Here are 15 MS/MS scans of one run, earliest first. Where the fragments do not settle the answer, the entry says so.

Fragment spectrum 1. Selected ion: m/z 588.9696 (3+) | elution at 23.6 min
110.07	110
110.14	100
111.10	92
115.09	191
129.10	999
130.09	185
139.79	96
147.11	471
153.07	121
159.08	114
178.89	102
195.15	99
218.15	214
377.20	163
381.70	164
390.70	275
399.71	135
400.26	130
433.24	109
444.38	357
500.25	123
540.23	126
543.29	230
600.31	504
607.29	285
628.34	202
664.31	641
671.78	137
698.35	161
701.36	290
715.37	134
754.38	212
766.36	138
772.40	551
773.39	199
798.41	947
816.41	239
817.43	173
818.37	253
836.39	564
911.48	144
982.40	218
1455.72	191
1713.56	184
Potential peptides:
#1 KSIAGGNSTLATGGM(+15.99)NAAK - very high, 99%
Identified fragments:
ion	m/z
y1-H2O	129.10
y1-NH3	130.09
y1	147.11
TG internal	159.08
y2	218.15
b9-H2O²⁺	399.71
b4	400.26
y6-CH4SO	543.29
y7-CH4SO	600.31
y6	607.29
b7	628.34
y7	664.31
b8-NH3	698.35
y8-CH4SO	701.36
b8	715.37
y9-CH4SO	772.40
b9-H2O	798.41
b9	816.41
y9-H2O	818.37
y9	836.39
b10-H2O	911.48

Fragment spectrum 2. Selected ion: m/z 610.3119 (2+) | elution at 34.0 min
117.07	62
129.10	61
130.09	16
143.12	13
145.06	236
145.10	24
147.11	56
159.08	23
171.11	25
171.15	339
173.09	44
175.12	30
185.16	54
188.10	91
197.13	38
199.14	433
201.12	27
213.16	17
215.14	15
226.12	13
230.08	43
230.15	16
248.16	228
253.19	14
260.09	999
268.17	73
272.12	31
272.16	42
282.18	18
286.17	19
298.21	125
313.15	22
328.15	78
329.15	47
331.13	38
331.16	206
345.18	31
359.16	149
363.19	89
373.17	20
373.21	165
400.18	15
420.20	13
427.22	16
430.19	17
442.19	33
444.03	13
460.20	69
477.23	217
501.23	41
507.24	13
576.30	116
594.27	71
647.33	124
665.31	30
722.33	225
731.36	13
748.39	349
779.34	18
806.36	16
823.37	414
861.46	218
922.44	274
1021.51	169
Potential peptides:
#1 SGDVITAVNDTK - very high, 99%
Identified fragments:
ion	m/z
a2	117.07
y1-H2O	129.10
y1-NH3	130.09
AV-CO internal	143.12
b2	145.06
TA-CO internal	145.10
y1	147.11
AV internal	171.11
TA internal	173.09
VI-CO internal	185.16
IT-H2O internal	197.13
VI internal	213.16
IT internal	215.14
ND internal	230.08
y2-H2O	230.15
y2	248.16
b3	260.09
ITA-H2O internal	268.17
GDV internal	272.12
TAV internal	272.16
ITA internal	286.17
VND internal	329.15
NDT internal	331.13
a4	331.16
y3-H2O	345.18
b4	359.16
y3	363.19
AVND internal	400.18
VNDT internal	430.19
y4-NH3	460.20
y4	477.23
y5	576.30
y6	647.33
y7-NH3	731.36
y7	748.39
y8	861.46

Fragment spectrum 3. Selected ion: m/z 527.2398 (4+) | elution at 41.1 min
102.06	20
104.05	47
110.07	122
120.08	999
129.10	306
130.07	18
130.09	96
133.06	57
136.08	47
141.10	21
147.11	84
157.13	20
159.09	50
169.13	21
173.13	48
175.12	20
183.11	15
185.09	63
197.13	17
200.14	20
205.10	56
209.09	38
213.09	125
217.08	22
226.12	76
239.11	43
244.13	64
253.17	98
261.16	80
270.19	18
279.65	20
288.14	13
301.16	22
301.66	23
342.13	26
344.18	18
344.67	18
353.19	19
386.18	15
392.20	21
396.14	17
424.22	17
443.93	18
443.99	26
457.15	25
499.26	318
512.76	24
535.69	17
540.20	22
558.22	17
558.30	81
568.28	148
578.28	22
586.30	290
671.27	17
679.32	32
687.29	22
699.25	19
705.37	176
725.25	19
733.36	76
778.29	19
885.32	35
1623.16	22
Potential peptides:
#1 IRNDSFPDEDTHTWMNK - very high, 99%
Identified fragments:
ion	m/z
imm. E	102.06
imm. M	104.05
imm. H	110.07
imm. F	120.08
y1-H2O	129.10
y1-NH3	130.09
y1	147.11
imm. W	159.09
PD-CO internal	185.09
PD internal	213.09
DT internal	217.08
TH internal	239.11
y2-NH3	244.13
b2-NH3	253.17
y2	261.16
b2	270.19
TW internal	288.14
PDE internal	342.13
RND internal	386.18
y3	392.20
PDED internal	457.15
b4	499.26
a5	558.30
b5-H2O	568.28
y4	578.28
b5	586.30
y5	679.32
y11²⁺	687.29
a6	705.37
b6	733.36

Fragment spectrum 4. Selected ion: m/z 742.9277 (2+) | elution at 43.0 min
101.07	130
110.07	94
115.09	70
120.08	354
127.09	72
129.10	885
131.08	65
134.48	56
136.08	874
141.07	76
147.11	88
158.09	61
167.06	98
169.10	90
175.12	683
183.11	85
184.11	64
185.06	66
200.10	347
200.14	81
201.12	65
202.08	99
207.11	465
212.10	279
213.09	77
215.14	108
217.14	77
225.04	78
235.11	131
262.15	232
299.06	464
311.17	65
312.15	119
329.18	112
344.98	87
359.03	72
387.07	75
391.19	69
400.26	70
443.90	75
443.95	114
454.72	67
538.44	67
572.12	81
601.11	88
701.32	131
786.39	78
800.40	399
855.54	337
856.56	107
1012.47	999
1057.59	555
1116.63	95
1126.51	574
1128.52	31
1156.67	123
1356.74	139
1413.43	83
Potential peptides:
#1 KAEVSDIGLVQAVR - high, 90%
Identified fragments:
ion	m/z
imm. Q	101.07
y1-NH3	158.09
y1	175.12
b2-NH3	183.11
b2	200.14
b3-H2O	311.17
b3-NH3	312.15
b3	329.18
b8	800.40
y8	855.54
y10	1057.59
y11	1156.67
y13	1356.74

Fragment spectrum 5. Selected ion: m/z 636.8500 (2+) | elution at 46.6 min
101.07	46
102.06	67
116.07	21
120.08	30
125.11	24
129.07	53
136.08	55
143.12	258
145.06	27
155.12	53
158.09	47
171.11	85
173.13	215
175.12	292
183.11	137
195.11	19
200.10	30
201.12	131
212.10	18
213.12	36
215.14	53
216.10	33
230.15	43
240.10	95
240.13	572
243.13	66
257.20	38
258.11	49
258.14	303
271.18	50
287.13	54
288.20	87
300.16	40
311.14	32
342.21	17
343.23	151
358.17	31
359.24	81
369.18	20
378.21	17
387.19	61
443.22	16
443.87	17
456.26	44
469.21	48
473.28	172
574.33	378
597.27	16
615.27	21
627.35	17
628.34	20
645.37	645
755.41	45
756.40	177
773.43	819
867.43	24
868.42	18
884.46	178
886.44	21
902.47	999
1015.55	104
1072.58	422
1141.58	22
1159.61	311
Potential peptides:
#1 LSGLEQATNALR - very high, 99%
Identified fragments:
ion	m/z
imm. Q	101.07
imm. E	102.06
GL-CO internal	143.12
SG internal	145.06
y1-NH3	158.09
GL internal	171.11
a2	173.13
y1	175.12
b2-H2O	183.11
QA internal	200.10
b2	201.12
LE-CO internal	215.14
TN internal	216.10
a3	230.15
EQ-H2O internal	240.10
b3-H2O	240.13
LE internal	243.13
EQ internal	258.11
b3	258.14
y2-NH3	271.18
ATN internal	287.13
y2	288.20
GLE internal	300.16
y3-NH3	342.21
ATNA internal	358.17
y3	359.24
y7-H2O²⁺	378.21
SGLE internal	387.19
y8-NH3²⁺	443.22
y4-NH3	456.26
y4	473.28
y5	574.33
y6-H2O	627.35
y6	645.37
y7-H2O	755.41
y7-NH3	756.40
y7	773.43
y8-H2O	884.46
y8	902.47
y9	1015.55
y10	1072.58
y11	1159.61

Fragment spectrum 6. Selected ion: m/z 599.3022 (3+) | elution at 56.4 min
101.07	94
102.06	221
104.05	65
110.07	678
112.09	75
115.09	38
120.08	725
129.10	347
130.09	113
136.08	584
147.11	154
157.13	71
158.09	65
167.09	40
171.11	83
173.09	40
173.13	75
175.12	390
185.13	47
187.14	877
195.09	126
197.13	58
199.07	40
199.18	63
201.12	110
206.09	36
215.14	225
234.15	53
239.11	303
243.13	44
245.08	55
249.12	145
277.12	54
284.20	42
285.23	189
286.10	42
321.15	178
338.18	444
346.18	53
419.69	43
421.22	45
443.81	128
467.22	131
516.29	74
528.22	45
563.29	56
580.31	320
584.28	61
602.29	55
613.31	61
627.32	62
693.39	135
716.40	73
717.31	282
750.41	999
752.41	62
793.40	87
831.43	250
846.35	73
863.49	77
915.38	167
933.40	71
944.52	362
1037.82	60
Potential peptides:
#1 HTLSYDESIGLLEYR - very high, 99%
Identified fragments:
ion	m/z
imm. E	102.06
imm. H	110.07
imm. R-NH3	112.09
imm. Y	136.08
y1-NH3	158.09
IG internal	171.11
LS-CO internal	173.13
y1	175.12
TL-CO internal	187.14
TL-H2O internal	197.13
LS internal	201.12
TL internal	215.14
b2	239.11
LE internal	243.13
DE internal	245.08
IGL internal	284.20
y2-NH3	321.15
y2	338.18
b4-H2O	421.22
y3	467.22
y4-NH3	563.29
y4	580.31
b5-H2O	584.28
b5	602.29
y5	693.39
b6	717.31
y6	750.41
b7	846.35
y7	863.49
b8-H2O	915.38
b8	933.40

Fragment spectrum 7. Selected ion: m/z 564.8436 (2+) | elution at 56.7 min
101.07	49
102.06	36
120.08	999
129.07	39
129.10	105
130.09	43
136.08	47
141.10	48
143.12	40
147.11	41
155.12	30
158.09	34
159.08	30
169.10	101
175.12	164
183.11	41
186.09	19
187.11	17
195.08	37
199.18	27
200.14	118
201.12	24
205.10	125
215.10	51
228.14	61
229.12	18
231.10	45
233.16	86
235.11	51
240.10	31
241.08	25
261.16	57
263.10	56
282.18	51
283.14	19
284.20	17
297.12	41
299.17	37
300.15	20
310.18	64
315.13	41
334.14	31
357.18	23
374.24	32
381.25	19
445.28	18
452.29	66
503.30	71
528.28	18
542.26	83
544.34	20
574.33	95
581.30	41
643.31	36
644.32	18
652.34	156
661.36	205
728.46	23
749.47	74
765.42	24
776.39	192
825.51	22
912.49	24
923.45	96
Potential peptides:
#1 FGVPAIVAINK - very high, 99%
Identified fragments:
ion	m/z
imm. F	120.08
y1-H2O	129.10
y1-NH3	130.09
y1	147.11
b2	205.10
y2	261.16
PAI internal	282.18
AIV internal	284.20
AIN internal	299.17
y3	374.24
VPAI internal	381.25
y4	445.28
PAIVA internal	452.29
y5	544.34
y7	728.46
y8	825.51
Another precursor seems to contribute: VDFIAASFTR, charge 2, m/z 563.80; its peaks: y1 175.12, b2 215.10, y5 581.30, y6 652.34, y7 765.42, y8 912.49

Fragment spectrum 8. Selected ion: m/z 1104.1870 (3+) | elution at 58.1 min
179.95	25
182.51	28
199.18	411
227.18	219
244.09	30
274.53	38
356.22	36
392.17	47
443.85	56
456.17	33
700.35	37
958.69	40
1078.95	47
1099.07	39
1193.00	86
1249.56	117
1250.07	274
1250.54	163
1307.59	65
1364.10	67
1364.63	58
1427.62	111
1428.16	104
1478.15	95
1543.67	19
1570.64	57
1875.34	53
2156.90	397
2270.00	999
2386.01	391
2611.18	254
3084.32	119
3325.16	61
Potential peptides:
#1 LIETGADIIDIGGESTRPGSEYVSAEEEC(+57.02)GR - high, 90%
Identified fragments:
ion	m/z
a2	199.18
b2	227.18
b3	356.22
y3	392.17
b7	700.35
y20²⁺	1078.95
y22²⁺	1193.00
y23²⁺	1249.56
y23²⁺ iso1	1250.07
y27²⁺	1427.62
y28²⁺	1478.15
y20	2156.90
y21	2270.00
y24	2611.18
y29	3084.32

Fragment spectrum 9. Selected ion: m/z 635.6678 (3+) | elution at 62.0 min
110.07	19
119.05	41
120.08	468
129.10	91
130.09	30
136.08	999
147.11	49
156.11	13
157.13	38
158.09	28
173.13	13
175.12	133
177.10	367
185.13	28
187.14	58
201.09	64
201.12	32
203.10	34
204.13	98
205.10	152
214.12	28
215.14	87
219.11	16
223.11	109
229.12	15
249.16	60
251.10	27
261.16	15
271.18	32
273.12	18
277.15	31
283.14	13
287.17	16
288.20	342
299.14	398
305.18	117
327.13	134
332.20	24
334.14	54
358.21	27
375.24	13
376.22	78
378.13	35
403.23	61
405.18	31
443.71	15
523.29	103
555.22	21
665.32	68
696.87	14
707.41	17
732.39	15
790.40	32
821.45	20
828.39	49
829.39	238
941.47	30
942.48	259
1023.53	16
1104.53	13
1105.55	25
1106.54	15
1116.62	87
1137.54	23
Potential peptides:
#1 VNLDAFEPLYRPDLSR - moderate, 65%
#2 VNLDAFEPIYRPDLSR - very low, 25%
Leucine and isoleucine cannot be told apart here.
Identified fragments, taking the likeliest candidate:
ion	m/z
imm. F	120.08
imm. Y	136.08
y1-NH3	158.09
y1	175.12
b2	214.12
y3-NH3	358.21
y3	375.24
y11²⁺	696.87
y9	1116.62
Another precursor seems to contribute: GFEALSYNDSNALFATGK, charge 3, m/z 635.64; its peaks: y1 147.11, y2 204.13, b2 205.10, y3 305.18, b3 334.14, y4 376.22, b4 405.18, y5 523.29, y7 707.41, y8 821.45

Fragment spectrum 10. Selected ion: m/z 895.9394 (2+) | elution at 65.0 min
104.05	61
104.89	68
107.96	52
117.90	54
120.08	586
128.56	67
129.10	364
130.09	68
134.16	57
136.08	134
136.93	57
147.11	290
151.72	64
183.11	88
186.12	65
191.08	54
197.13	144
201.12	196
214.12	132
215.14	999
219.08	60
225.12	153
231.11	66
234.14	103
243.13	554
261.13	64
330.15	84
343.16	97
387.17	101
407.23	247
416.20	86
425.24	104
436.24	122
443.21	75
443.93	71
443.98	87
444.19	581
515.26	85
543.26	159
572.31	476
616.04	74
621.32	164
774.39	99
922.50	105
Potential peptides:
#1 (-17.03)-QFAGGVIM(+15.99)DVTTPEQAK - high, 90%
Identified fragments:
ion	m/z
imm. M	104.05
imm. F	120.08
y1-H2O	129.10
y1-NH3	130.09
y1	147.11
y2-NH3	201.12
GGV internal	214.12
a2	231.11
b3	330.15
b4	387.17
a5	416.20
b5	444.19
b6	543.26
y5	572.31
y7	774.39

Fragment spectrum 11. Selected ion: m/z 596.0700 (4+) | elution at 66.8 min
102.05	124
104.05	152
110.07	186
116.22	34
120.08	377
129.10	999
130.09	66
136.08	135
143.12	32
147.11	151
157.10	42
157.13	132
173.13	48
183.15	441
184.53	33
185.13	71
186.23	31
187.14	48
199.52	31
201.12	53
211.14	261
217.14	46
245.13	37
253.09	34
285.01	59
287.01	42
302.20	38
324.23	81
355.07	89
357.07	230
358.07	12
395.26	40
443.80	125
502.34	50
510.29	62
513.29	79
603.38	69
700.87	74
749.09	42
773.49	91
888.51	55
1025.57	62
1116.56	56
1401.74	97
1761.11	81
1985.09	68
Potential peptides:
#1 GVPILADESVMLMHDAVTGGLKK - high, 90%
Identified fragments:
ion	m/z
imm. E	102.05
imm. M	104.05
imm. H	110.07
a2	129.10
y1-NH3	130.09
y1	147.11
b2	157.10
LA-CO internal	157.13
VT-CO internal	173.13
PI-CO internal	183.15
LA internal	185.13
VT internal	201.12
PI internal	211.14
ML-CO internal	217.14
ML internal	245.13
HD internal	253.09
y6²⁺	302.20
PIL internal	324.23
PILA internal	395.26
y5	502.34
PILAD internal	510.29
y10²⁺	513.29
y6	603.38
y13²⁺	700.87
y8	773.49
y9	888.51
y10	1025.57

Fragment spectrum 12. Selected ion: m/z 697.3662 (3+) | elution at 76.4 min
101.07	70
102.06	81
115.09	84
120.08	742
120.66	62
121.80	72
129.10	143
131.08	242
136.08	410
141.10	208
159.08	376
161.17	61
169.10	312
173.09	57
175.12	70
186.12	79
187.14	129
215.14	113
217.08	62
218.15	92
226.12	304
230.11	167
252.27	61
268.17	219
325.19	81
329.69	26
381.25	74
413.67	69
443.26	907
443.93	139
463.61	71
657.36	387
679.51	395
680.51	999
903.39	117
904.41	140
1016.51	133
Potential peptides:
#1 SAAFFGIPAVIITDEDPQAK - high, 90%
Identified fragments:
ion	m/z
imm. Q	101.07
imm. E	102.06
imm. F	120.08
y1-H2O	129.10
a2	131.08
b2	159.08
y2	218.15
b3	230.11
GIP internal	268.17
IPAV internal	381.25
y4	443.26
y8	903.39
y9	1016.51

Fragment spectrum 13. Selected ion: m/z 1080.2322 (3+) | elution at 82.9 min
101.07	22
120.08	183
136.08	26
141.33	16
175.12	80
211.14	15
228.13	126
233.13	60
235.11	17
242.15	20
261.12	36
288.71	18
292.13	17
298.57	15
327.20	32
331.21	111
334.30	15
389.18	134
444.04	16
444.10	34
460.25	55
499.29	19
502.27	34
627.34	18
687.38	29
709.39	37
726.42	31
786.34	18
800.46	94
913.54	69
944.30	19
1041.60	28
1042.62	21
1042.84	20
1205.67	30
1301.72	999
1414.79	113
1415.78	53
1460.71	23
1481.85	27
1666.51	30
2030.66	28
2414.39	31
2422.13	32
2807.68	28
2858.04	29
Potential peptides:
#1 GAVVTANIYNTADNSSFVLPYQLLNIEGVR - high, 90%
Identified fragments:
ion	m/z
a2	101.07
imm. F	120.08
imm. Y	136.08
y1	175.12
LP internal	211.14
b3	228.13
PY-CO internal	233.13
SF internal	235.11
QL internal	242.15
PY internal	261.12
YQ internal	292.13
b4	327.20
y3	331.21
PYQ internal	389.18
y4	460.25
b6	499.29
LPYQ internal	502.27
y6	687.38
b8-NH3	709.39
b8	726.42
y7	800.46
y8	913.54
y9	1041.60
y11	1301.72
y12	1414.79

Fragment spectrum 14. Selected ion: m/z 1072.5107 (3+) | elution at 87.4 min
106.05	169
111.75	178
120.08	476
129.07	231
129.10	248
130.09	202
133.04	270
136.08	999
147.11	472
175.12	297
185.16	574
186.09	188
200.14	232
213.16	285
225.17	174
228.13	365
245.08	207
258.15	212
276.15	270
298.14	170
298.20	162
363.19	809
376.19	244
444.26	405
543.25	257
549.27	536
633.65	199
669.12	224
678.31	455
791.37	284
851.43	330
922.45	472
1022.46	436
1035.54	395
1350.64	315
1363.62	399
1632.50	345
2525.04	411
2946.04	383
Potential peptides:
#1 LDSTEDFIGIGAEDLLYGQGVC(+57.02)AIEWSEK - high, 90%
Identified fragments:
ion	m/z
imm. F	120.08
GA internal	129.07
y1-H2O	129.10
y1-NH3	130.09
imm. C(cam)	133.04
imm. Y	136.08
y1	147.11
GQ internal	186.09
GIG internal	228.13
ED internal	245.08
y2-H2O	258.15
y2	276.15
b3-H2O	298.14
y3	363.19
DFI internal	376.19
y4	549.27
y5	678.31
y8	1022.46
y12	1363.62

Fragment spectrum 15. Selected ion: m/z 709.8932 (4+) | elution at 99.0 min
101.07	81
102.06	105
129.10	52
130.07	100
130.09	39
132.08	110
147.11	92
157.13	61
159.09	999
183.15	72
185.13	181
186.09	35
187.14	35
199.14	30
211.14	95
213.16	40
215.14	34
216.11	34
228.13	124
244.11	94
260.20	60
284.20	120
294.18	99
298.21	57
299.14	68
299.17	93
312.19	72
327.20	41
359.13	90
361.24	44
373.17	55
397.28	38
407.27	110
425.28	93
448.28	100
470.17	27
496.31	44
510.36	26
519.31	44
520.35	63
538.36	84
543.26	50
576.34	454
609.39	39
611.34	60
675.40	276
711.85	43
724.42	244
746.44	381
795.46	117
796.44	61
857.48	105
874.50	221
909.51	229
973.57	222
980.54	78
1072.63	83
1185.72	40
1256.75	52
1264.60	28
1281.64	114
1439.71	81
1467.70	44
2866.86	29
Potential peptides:
#1 IPLTIADANAEDGWIALVVQAVGASTIK - very high, 98%
Identified fragments:
ion	m/z
imm. Q	101.07
imm. E	102.06
y1-H2O	129.10
y1-NH3	130.09
y1	147.11
IA-CO internal	157.13
imm. W	159.09
a2	183.15
IA internal	185.13
AN internal	186.09
LT-CO internal	187.14
VV internal	199.14
b2	211.14
LV internal	213.16
LT internal	215.14
GW-CO internal	216.11
VQ internal	228.13
GW internal	244.11
y2	260.20
ALV internal	284.20
PLT-H2O internal	294.18
IAL internal	298.21
VQA internal	299.17
PLT internal	312.19
VVQ internal	327.20
DGW internal	359.13
y3	361.24
a4	397.28
b4-H2O	407.27
b4	425.28
y4	448.28
PLTIA internal	496.31
a5	510.36
y5	519.31
b5-H2O	520.35
b5	538.36
y6	576.34
b6	609.39
PLTIAD internal	611.34
y7	675.40
b7	724.42
y8	746.44
b8	795.46
y9-NH3	857.48
y9	874.50
b9	909.51
y10	973.57
b10	980.54
y11	1072.63
y12	1185.72
y13	1256.75
b13-NH3	1264.60
b13	1281.64
a14	1439.71
b14	1467.70

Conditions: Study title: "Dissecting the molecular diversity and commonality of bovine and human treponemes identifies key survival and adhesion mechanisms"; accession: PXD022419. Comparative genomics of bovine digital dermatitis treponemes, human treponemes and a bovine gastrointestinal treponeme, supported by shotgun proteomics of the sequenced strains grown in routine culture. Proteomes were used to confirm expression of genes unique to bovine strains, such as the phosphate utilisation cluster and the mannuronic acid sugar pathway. Digestion: trypsin. Acquired on Q Exactive.